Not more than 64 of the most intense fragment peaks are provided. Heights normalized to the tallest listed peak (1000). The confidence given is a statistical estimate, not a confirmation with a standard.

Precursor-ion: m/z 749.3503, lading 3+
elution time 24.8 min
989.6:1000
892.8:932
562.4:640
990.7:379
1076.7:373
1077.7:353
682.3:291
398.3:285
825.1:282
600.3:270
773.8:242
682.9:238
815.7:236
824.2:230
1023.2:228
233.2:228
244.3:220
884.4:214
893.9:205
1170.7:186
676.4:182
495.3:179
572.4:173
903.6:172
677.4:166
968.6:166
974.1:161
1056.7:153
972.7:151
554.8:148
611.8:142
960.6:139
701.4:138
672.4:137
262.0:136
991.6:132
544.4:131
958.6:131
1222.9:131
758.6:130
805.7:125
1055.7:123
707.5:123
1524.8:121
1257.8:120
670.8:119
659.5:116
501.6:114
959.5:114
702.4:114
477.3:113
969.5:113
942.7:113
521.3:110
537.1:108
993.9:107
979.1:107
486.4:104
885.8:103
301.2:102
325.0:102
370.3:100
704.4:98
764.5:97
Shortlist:
* SDPYHTTTGPLSPSKDC[Propionamide]GSPK (confidence 0.75)
* none of these (confidence 0.25)
Ion assignments: 244.3: y(2), 495.3: y(9)^2, 544.4: y(5)-H2O, 562.4: y(5), 572.4: a(5), 600.3: b(5), 672.4: y(13)^2, 677.4: y(6), 682.3: y(19)^3, 701.4: b(6), 764.5: y(15)-H2O^2, 773.8: y(15)^2, 805.7: y(7), 824.2: y(16)^2, 892.8: y(17)^2, 903.6: b(8), 958.6: b(18)^2, 960.6: b(9), 974.1: y(18)^2, 989.6: y(9), 990.7: y(9) M+1, 1076.7: y(10), 1170.7: b(11), 1257.8: b(12)

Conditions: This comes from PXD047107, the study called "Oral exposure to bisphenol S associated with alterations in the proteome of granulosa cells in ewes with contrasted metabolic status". Taxon: Ovis aries. Sample conditions: strain: Ile-de-France; material: granulosa cells from preovulatory follicles; fraction: gel band 3. Digestion enzyme: trypsin. The data come from LTQ Orbitrap Velos. Fragment tolerance: 0.5 m/z.